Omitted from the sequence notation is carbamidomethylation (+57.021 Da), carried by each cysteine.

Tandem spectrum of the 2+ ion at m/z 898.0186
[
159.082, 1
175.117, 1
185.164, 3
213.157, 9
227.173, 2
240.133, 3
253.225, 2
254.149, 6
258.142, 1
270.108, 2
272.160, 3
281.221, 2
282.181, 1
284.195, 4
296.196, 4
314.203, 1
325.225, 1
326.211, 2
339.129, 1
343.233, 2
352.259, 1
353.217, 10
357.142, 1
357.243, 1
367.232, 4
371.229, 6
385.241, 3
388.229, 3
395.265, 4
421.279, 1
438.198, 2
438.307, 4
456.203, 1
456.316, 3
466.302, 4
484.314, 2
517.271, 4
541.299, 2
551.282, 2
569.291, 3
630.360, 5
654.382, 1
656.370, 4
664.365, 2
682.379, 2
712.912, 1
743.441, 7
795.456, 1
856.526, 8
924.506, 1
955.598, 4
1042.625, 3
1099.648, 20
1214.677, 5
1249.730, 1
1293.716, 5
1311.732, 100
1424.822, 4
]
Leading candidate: LVASLPDGSVLLLENVR - 99%
Chemical formula: C80H139N21O25
Precursor error: -1.4 ppm
Bond coverage: 14 of 16
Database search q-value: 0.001
Neutral mass: 1794.023 Da
Order taken from the database: L1-V2, N15-V16
What each peak is:
y1	175.12
a2	185.16
b2	213.16
internal-ASL-H2O	254.15
internal-PDG	270.11
internal-ASL	272.16
b3	284.20
a4	343.23
b4-H2O	353.22
internal-PDGS	357.14
b4	371.23
y3	388.23
a5	456.32
b5-H2O	466.30
b5	484.31
y4	517.27
internal-PDGSVL	569.29
y5	630.36
y12++	656.37
y13++	712.91
y6	743.44
y7	856.53
y8	955.60
y9	1042.63
y10	1099.65
y11	1214.68
y12-H2O	1293.72
y12	1311.73
y13	1424.82

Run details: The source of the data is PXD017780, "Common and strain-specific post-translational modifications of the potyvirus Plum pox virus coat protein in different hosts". Phosphorylation and O-GlcNAcylation of the Plum pox virus coat protein were mapped in virions purified from different hosts and virus strains. This run is a phosphopeptide-enriched sample of virions from Prunus persica infected with the PPV-5'BD-GFP clone. Recorded for this sample: material: purified virions; extract: phosphopeptide enrichment (IMAC). The proteins underwent trypsin digestion. Instrument: TripleTOF 5600.